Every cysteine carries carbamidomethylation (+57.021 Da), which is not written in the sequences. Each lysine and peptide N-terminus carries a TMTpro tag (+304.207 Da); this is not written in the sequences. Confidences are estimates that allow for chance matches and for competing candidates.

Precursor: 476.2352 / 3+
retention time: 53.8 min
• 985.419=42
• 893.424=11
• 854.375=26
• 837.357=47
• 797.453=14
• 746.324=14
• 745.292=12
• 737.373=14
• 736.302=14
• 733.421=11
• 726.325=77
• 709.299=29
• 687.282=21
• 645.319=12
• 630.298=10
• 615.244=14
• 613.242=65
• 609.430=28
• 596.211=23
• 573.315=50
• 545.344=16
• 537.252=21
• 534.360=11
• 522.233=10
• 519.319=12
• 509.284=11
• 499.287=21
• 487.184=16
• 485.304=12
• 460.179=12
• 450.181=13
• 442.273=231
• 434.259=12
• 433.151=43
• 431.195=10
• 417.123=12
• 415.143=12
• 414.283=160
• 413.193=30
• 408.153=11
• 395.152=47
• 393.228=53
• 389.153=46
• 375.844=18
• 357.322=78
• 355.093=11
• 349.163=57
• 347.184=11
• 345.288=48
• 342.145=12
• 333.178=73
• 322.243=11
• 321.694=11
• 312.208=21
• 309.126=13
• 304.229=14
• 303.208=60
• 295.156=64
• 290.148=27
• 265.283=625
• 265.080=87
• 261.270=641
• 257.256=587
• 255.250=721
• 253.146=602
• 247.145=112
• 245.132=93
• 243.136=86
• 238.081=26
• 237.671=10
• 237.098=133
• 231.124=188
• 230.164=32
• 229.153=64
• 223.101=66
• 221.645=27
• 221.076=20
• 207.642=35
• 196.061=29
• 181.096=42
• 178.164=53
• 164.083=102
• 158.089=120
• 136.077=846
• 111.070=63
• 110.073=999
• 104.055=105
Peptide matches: {"HMQLYCDR": "confident, 99%"}
Monoisotopic mass: 1425.6818 Da
Intensity explained: 33%
Cleavages seen: 6 of 7
Measured neutral mass: 1425.684 Da
Labelled peaks: 104.055 = imm(M), 110.073 = imm(H), 136.077 = imm(Y), 290.148 = y2, 414.283 = a1, 433.151 = y3-NH3, 442.273 = b1, 450.181 = y3, 573.315 = b2, 596.211 = y4-NH3, 613.242 = y4, 709.299 = y5-NH3, 726.325 = y5, 837.357 = y6-NH3, 854.375 = y6, 985.419 = y7

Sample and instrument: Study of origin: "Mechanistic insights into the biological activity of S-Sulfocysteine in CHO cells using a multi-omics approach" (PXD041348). Sample from Cricetulus griseus. Conditions of this sample: run type: fraction series; strain: CHO-K1 GS; material: cells; extract: tryptic peptides, high pH reversed-phase fraction; fraction: fraction 2. The protease used was trypsin. Tandem mass spectra were obtained on timsTOF Pro.